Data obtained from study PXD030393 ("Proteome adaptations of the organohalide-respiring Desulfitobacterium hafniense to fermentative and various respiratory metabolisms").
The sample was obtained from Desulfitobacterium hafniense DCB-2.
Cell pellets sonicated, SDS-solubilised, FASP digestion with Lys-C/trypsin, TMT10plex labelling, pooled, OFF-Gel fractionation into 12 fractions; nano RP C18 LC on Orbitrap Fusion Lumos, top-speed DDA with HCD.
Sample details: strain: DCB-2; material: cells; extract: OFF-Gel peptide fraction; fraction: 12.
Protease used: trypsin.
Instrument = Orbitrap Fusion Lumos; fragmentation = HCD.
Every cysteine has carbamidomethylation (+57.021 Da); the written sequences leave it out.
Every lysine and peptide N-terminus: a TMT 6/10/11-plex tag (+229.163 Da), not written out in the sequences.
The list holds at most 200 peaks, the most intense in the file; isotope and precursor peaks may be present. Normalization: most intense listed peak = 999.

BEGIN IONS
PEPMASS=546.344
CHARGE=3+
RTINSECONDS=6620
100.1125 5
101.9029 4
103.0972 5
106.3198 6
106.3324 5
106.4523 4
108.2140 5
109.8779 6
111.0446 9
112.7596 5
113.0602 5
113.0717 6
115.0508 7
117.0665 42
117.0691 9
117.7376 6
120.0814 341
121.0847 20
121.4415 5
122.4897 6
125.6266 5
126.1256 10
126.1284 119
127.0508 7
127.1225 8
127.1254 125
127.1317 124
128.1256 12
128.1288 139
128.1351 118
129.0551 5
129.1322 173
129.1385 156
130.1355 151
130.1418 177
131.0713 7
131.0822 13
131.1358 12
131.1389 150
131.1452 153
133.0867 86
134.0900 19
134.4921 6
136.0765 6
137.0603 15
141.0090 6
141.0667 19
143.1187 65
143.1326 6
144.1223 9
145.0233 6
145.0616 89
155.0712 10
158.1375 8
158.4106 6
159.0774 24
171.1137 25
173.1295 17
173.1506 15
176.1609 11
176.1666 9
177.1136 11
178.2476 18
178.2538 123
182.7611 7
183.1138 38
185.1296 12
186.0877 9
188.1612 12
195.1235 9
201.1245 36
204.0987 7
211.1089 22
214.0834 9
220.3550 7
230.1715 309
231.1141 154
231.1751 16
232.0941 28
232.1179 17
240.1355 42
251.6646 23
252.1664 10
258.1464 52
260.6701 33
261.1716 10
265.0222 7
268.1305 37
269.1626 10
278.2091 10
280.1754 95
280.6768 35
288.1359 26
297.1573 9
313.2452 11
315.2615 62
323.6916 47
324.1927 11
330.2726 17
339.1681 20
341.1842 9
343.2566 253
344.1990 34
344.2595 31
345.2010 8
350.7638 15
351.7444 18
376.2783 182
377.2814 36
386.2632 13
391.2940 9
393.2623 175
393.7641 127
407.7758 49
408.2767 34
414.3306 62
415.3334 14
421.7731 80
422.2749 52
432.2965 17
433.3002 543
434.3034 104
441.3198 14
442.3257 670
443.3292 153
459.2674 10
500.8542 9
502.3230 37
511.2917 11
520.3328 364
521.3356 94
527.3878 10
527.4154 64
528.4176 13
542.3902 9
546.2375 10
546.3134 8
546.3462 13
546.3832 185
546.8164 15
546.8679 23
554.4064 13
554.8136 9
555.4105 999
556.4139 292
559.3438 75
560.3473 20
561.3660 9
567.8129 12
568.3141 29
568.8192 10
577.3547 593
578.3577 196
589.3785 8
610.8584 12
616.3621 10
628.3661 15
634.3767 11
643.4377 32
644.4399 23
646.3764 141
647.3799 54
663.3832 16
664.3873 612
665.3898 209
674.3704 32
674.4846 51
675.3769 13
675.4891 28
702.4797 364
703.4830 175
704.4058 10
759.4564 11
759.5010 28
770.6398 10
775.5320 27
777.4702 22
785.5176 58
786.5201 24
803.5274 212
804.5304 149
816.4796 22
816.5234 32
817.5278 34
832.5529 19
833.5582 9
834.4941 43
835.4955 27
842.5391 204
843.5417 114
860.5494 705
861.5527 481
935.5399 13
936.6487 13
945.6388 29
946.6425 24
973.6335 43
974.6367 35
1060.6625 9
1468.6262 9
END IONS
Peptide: LVIFTGLSGSGK (prob. 99%)
Share of listed intensity explained: 84%
Protein: UvrABC system protein A (Dhaf_2265, B8FST5)
Taxon: Desulfitobacterium hafniense
Peak annotations: 555.41 b3, 860.55 b6, 442.33 b2, 664.39 y5, 577.35 y4, 433.30 y2, 861.55 b6 13C, 702.48 b4, 520.33 y3, 120.08 Imm-F, 230.17 intact tag, 556.41 b3 13C, 343.26 b1, 803.53 b5, 665.39 y5 13C, 842.54 b6-H2O, 578.36 y4 13C, 376.28 y1, 130.14 reporter ion, 703.48 b4 13C, 129.13 reporter ion, 129.14 reporter ion, 443.33 b2 13C, 131.15 reporter ion, 130.14 reporter ion, 131.14 reporter ion, 804.53 b5 13C, 646.38 y5-H2O, 128.13 reporter ion, 127.13 reporter ion, 127.13 reporter ion, 126.13 reporter ion, 128.14 reporter ion, 843.54 b6-H2O 13C, 434.30 y2 13C, 280.18 y4-H2O(2+), 521.34 y3 13C, 145.06 internal-SG, 559.34 y4-H2O, 143.12 internal-GL-CO, 527.42 a3, 315.26 a1, 414.33 a2, 785.52 b5-H2O, 647.38 y5-H2O 13C, 258.15 internal-GLS, 674.48 a4, 323.69 y5-H2O(2+), 973.63 b7, 834.49 y7, 240.14 internal-GLS-H2O, 117.07 internal-SG-CO, 183.11 internal-LS-H2O, 502.32 y3-H2O, 377.28 y1 13C, 201.12 internal-LS, 974.64 b7 13C, 280.68 y4-H2O(2+) 13C, 260.67 y3(2+), 344.26 b1 13C, 945.64 a7, 675.49 a4 13C, 232.09 internal-SGS, 775.53 a5, 835.50 y7 13C, 171.11 internal-GL, 946.64 a7 13C, 786.52 b5-H2O 13C, 159.08 internal-TG, 251.66 y3-H2O(2+), 777.47 y6, 816.48 y7-H2O, 560.35 y4-H2O 13C, 121.08 Imm-F 13C, 832.55 a6, 141.07 internal-TG-H2O, 173.13 internal-LS-CO, 231.18 intact tag 13C, 415.33 a2 13C, 935.54 y8, 546.35 prec(3+), 528.42 a3 13C, 131.08 internal-TG-CO, 128.13 reporter ion, 131.14 reporter ion, 759.46 y6-H2O, 324.19 y5-H2O(2+) 13C, 261.17 y3(2+) 13C, 252.17 y3-H2O(2+) 13C, 459.27 y8-H2O(2+), 126.13 reporter ion, 833.56 a6 13C, 144.12 internal-GL-CO 13C, 1060.66 b8, 214.08 internal-SGS-H2O, 127.12 reporter ion, 127.05 internal-SG-H2O